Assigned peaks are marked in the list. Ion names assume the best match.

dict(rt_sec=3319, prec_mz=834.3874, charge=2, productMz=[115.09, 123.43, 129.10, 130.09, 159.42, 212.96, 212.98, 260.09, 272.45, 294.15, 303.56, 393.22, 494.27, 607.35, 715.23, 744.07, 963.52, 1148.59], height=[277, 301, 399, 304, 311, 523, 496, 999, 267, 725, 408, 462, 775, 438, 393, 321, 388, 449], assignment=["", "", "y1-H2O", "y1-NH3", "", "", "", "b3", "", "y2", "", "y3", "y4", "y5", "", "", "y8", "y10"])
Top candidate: SGDMENAENILTVM(+15.99)K (prob. 99%)
Elemental formula: C67H114N18O27S2
Monoisotopic mass: 1666.7542 Da
Precursor error: +3.6 ppm
Backbone bonds with an ion: 7 of 14
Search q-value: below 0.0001
Measured neutral mass: 1666.760 Da
Order taken from the database: S1-D3, M4-E5, N6-A7, E8-I10, M14-K15

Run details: Sample species: Bos taurus. Sample conditions: strain: German Holstein; material: kidney cortex and medulla; medium: total mixed ration, 15% crude protein. The digest was prepared with trypsin. The measurements were made on Q Exactive HF.